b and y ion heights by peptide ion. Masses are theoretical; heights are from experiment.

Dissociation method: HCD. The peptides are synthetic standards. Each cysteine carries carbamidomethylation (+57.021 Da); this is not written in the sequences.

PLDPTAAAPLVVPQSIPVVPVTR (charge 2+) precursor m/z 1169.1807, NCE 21
472.288   37.8 [y4]
595.309   11.6 [b6]
666.346   24.0 [b7]
737.383   100.0 [b8]
767.477   52.1 [y7]
1006.599   32.6 [y20^2]
1046.588   26.4 [b11]
1145.656   56.7 [b12]
1192.705   73.4 [y11]
1291.773   31.1 [y12]
1390.842   5.0 [y13]
1570.884   26.5 [b16]
1600.979   81.2 [y15]
1672.016   22.9 [y16]
1743.053   9.0 [y17]
1866.073   20.3 [b19]

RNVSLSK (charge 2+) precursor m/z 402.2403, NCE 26
147.113   81.7 [y1]
229.130   3.8 [b4^2]
234.145   59.6 [y2]
271.151   4.0 [b2]
329.188   6.1 [b6^2]
347.229   3.2 [y3]
370.220   10.4 [b3]
434.261   3.3 [y4]
457.252   37.8 [b4]
570.336   100.0 [b5]
647.372   3.5 [y6]
657.368   80.6 [b6]

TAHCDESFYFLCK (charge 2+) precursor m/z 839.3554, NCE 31
147.113   20.8 [y1]
307.143   100.0 [y2]
310.151   50.7 [b3]
420.228   28.4 [y3]
470.182   7.4 [b4]
556.211   4.0 [b9^2]
567.296   30.9 [y4]
585.209   8.6 [b5]
714.251   9.4 [b6]
730.359   15.1 [y5]
753.313   59.9 [y11^2]
801.283   7.9 [b7]
948.352   25.1 [b8]
964.460   13.5 [y7]
1093.502   10.2 [y8]
1111.415   27.9 [b9]
1208.529   20.4 [y9]
1258.483   20.3 [b10]
1368.560   31.1 [y10]
1371.567   4.6 [b11]

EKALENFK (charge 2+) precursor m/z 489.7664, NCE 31
147.113   14.4 [y1]
258.145   4.6 [b2]
294.181   16.4 [y2]
329.182   8.7 [b3]
361.198   0.2 [y6^2]
408.224   25.0 [y3]
425.245   20.2 [y7^2]
442.266   1.5 [b4]
537.267   34.2 [y4]
571.309   1.1 [b5]
650.351   37.8 [y5]
685.352   1.3 [b6]
721.388   100.0 [y6]
832.420   1.2 [b7]
849.483   1.6 [y7]